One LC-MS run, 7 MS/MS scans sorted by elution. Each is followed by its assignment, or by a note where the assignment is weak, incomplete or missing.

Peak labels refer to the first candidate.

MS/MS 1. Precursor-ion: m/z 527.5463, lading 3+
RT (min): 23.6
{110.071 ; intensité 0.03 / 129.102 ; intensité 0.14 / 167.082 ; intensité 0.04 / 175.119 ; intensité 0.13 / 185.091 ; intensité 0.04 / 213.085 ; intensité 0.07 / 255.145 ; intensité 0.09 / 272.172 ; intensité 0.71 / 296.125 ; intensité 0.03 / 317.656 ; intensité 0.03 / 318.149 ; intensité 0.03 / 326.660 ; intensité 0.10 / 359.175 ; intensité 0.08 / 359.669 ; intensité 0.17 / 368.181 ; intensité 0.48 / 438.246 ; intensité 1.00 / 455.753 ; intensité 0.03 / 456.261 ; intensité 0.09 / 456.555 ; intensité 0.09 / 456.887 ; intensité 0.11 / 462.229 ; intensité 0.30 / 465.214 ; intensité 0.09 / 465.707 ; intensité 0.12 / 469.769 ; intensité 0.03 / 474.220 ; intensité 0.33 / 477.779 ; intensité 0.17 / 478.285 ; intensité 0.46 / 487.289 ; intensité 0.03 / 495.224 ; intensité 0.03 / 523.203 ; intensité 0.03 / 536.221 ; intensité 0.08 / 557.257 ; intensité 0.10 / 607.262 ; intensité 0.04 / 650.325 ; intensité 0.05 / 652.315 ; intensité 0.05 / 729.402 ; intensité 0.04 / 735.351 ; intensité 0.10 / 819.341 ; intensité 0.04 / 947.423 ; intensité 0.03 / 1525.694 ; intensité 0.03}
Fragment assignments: immonium H = 110.07; y1 = 175.12; PD-CO internal = 185.09; PD internal = 213.09; y2-NH3 = 255.15; y2 = 272.17; b5-H2O++ = 317.66; b5-NH3++ = 318.15; b5++ = 326.66; b6-H3PO4++ = 368.18; y4-H3PO4 = 438.25; b8-H3PO4++ = 474.22; b8++ = 523.20; y4 = 536.22; y6-H3PO4 = 650.33; b5 = 652.32; b6-H3PO4 = 735.35; b8-H3PO4 = 947.42
Call: KDRHDT[Phospho]PDPS[Phospho]PR
Certainty: fairly confident, 90%

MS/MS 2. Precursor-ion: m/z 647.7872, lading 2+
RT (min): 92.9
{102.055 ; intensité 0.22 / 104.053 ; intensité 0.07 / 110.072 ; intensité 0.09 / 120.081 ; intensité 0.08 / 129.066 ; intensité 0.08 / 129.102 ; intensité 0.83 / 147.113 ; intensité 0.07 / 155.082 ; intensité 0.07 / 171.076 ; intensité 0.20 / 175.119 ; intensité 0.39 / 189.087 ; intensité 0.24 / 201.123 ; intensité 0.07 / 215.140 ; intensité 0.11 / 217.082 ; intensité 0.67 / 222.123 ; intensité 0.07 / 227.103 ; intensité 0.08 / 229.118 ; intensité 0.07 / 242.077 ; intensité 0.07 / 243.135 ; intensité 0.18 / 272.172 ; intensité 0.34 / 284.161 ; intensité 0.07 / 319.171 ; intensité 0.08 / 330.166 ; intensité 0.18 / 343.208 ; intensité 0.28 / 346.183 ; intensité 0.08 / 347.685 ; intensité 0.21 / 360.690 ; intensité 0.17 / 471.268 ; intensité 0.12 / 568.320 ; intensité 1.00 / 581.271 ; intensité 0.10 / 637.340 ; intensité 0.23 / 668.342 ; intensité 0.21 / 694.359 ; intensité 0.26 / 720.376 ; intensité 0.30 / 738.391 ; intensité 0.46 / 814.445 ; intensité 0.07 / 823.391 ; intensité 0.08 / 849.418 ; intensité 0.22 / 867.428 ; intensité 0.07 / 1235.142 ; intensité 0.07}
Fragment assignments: immonium E = 102.06; GA internal = 129.07; PG internal = 155.08; y1 = 175.12; a2 = 189.09; DL-CO internal = 201.12; LE-CO internal = 215.14; b2 = 217.08; DL internal = 229.12; LE internal = 243.14; y2 = 272.17; y7-H3PO4++ = 319.17; b3 = 330.17; y3 = 343.21; y5 = 471.27; y6 = 568.32; y7-H3PO4 = 637.34; y8-H3PO4 = 738.39; y9-H3PO4 = 867.43
Call: TDLETS[Phospho]PGAAPR
Certainty: confident, 98%

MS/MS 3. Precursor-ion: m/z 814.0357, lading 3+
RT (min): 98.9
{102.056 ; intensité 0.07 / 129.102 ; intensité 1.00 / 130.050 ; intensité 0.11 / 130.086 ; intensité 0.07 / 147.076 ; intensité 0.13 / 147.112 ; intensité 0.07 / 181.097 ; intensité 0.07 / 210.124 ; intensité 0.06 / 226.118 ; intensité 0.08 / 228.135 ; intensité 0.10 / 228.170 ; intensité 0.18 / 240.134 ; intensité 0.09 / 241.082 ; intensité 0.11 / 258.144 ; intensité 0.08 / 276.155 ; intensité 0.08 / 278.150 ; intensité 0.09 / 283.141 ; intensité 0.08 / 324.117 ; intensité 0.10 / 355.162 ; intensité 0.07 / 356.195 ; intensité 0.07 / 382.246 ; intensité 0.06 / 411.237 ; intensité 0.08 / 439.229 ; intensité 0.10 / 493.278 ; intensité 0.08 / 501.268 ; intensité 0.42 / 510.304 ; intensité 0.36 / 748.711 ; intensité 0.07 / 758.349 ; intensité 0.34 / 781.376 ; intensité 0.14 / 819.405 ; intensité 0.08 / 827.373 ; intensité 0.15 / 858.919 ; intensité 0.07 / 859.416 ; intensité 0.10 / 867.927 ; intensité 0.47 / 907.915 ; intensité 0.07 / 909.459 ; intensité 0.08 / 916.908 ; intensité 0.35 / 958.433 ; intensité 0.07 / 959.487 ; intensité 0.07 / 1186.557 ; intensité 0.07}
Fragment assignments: immonium E = 102.06; y1-H2O = 129.10; y1-NH3 = 130.09; y1 = 147.11; PQ internal = 226.12; b2 = 228.17; y2-H2O = 258.14; y2 = 276.16; PQE internal = 355.16; y4 = 501.27; b5-H3PO4 = 510.30; y6 = 758.35; prec-H3PO4+++ = 781.38; y16-H3PO4++ = 819.41; y7-H3PO4 = 827.37; y17-H3PO4++ = 867.93; y17-H2O++ = 907.92; y17++ = 916.91; y18-H3PO4++ = 958.43; y11-H3PO4 = 1186.56
Call: VKAQT[Phospho]PPGPSLSGSKS[Phospho]PC[Carbamidomethyl]PQEK
Certainty: fairly confident, 90%

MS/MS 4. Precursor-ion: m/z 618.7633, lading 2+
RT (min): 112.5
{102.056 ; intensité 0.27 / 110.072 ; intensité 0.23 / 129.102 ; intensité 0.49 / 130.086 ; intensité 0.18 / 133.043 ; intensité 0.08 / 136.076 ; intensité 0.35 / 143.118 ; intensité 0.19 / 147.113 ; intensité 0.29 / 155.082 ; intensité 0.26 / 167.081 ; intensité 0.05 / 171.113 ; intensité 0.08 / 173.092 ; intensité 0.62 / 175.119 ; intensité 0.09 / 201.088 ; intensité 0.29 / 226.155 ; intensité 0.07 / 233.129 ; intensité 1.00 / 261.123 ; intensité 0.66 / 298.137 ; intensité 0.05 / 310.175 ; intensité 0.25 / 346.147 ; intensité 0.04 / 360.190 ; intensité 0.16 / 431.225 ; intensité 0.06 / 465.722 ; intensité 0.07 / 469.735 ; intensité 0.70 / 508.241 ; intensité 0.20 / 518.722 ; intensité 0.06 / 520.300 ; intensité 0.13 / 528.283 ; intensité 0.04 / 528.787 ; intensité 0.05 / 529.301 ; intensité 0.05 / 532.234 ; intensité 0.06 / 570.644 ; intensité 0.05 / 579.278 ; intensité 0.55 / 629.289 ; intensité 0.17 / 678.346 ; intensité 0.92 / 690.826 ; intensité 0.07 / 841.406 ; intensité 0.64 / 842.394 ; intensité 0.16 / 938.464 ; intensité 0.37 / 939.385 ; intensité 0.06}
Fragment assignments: immonium E = 102.06; y1-H2O = 129.10; y1-NH3 = 130.09; immonium Y = 136.08; VA-CO internal = 143.12; y1 = 147.11; VA internal = 171.11; a2 = 173.09; b2 = 201.09; PY-CO internal = 233.13; PY internal = 261.12; b3 = 298.14; y2 = 310.18; PYV internal = 360.19; PYVA internal = 431.23; y8-H3PO4++ = 469.74; y4-H3PO4 = 508.24; y8++ = 518.72; y5-H3PO4 = 579.28; y6-H3PO4 = 678.35; y7-H3PO4 = 841.41; y8-H3PO4 = 938.46; y7 = 939.39
Call: AEPYVAS[Phospho]EYK
Certainty: confident, 98%

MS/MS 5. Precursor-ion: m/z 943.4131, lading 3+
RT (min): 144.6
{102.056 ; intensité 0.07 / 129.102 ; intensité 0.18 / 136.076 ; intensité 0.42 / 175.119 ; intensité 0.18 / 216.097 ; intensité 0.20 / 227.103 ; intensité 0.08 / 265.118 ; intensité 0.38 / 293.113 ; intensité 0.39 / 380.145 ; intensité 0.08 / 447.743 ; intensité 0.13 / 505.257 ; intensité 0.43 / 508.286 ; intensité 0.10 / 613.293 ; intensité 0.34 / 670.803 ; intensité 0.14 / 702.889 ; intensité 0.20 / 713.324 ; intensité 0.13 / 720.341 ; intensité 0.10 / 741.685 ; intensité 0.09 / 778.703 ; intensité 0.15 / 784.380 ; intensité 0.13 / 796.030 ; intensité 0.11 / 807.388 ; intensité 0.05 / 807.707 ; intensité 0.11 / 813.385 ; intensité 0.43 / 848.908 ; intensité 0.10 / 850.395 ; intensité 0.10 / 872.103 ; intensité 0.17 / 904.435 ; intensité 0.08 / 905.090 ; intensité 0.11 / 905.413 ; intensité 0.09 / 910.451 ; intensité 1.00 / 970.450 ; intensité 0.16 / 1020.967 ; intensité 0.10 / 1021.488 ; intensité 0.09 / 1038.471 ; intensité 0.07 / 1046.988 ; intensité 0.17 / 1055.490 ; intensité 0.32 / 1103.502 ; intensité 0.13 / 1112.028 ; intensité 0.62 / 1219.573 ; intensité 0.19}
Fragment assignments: immonium E = 102.06; immonium Y = 136.08; y1 = 175.12; SQ internal = 216.10; a2 = 265.12; b2 = 293.11; b3 = 380.15; y7++ = 447.74; y8++ = 505.26; y4 = 508.29; y10++ = 613.29; y11++ = 670.80; y12++ = 720.34; y13++ = 784.38; y14++ = 848.91; y16++ = 970.45; y17++ = 1020.97; y18-H3PO4++ = 1055.49; y19-H3PO4++ = 1112.03; y21-H3PO4++ = 1219.57
Call: YESQLS[Phospho]TNEEKVDTDDRTEGYLR
Certainty: fairly confident, 90%
Other possibilities: YESQLST[Phospho]NEEKVDTDDRTEGYLR, doubtful, 10%
Positional isomers that this scan does not fully resolve.

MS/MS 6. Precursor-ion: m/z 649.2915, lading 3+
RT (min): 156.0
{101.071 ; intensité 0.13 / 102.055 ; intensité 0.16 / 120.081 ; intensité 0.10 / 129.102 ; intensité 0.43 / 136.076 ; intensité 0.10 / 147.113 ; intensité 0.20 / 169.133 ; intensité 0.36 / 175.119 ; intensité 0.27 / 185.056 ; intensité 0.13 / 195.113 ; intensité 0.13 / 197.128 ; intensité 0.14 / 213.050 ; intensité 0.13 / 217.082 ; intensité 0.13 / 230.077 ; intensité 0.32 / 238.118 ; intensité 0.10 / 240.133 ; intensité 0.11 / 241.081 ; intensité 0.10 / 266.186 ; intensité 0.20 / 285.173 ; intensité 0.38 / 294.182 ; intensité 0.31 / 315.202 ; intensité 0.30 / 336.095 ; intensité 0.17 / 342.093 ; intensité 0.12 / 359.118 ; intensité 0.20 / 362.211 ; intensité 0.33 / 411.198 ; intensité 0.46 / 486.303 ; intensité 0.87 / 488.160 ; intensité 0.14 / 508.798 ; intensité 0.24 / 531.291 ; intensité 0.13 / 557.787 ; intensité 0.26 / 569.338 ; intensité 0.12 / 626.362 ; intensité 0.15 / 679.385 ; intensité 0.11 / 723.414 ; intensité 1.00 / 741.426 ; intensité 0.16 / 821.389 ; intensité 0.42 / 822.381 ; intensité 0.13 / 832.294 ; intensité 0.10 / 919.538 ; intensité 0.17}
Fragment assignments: immonium Q = 101.07; immonium E = 102.06; PV-CO internal = 169.13; y1 = 175.12; PP internal = 195.11; PV internal = 197.13; b2-NH3 = 213.05; ES internal = 217.08; b2 = 230.08; y5-H3PO4++ = 285.17; PPV internal = 294.18; PGT[Phospho] internal = 336.10; b3-NH3 = 342.09; b3 = 359.12; y7-H3PO4++ = 362.21; y7++ = 411.20; y4 = 486.30; b4 = 488.16; y10-H3PO4++ = 508.80; y10++ = 557.79; y5-H3PO4 = 569.34; y6-H3PO4 = 626.36; y7-H3PO4 = 723.41; y7 = 821.39; b7 = 832.29; y9-H3PO4 = 919.54
Call: DNEESEQPPVPGT[Phospho]PTLR
Certainty: confident, 99%

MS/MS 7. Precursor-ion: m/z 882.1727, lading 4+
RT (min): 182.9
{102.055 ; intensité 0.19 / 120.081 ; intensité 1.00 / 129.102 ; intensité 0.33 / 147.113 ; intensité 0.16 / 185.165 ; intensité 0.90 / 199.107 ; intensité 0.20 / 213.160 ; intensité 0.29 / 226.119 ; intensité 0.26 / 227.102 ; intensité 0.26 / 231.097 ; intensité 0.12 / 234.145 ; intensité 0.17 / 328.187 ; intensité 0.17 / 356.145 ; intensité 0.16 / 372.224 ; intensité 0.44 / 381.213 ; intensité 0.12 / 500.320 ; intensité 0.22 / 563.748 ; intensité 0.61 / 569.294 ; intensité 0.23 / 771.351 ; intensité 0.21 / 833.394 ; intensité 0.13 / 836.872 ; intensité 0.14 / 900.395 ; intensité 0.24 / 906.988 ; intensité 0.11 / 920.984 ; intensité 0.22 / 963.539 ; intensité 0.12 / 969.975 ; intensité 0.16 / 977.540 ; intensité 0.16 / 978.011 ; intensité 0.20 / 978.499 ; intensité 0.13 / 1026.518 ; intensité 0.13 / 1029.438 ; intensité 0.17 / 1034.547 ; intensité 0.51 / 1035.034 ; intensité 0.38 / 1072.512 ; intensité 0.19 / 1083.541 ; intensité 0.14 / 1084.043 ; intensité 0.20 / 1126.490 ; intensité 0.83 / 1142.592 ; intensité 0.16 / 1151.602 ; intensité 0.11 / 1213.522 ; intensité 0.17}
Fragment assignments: immonium E = 102.06; immonium F = 120.08; y1-H2O = 129.10; y1 = 147.11; a2 = 185.17; PE-CO internal = 199.11; b2 = 213.16; PQ internal = 226.12; PE internal = 227.10; y2 = 234.15; b3 = 328.19; PEE internal = 356.15; y3 = 381.21; y10++ = 563.75; y5 = 569.29; y7 = 771.35; y8 = 900.40; b18-H3PO4++ = 920.98; b18++ = 969.98; b19++ = 1026.52; y9 = 1029.44; b20-H3PO4++ = 1034.55; b20++ = 1083.54; b20++ 13C = 1084.04; y10 = 1126.49; b22-H3PO4++ = 1151.60; y11 = 1213.52
Call: LVDVSPDRGS[Phospho]PPSRVPQALNFSPEESDSTFSK
Certainty: tentative, 45%
Other possibilities: LVDVS[Phospho]PDRGSPPSRVPQALNFSPEESDSTFSK, doubtful, 35%; LVDVSPDRGSPPS[Phospho]RVPQALNFSPEESDSTFSK, doubtful, 10%
Positional isomers that this scan does not fully resolve.

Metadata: The specimen is from Homo sapiens. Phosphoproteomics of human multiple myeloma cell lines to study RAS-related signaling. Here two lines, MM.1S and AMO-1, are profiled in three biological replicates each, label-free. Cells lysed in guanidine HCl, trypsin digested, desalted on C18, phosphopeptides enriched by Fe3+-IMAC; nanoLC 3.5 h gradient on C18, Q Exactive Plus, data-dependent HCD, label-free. Recorded for this sample: health: multiple myeloma; strain: AMO-1; extract: phosphopeptide enrichment (Fe3+-IMAC). Proteolysis: trypsin. The fragmentation method was HCD, and the measurements were made on Q Exactive Plus.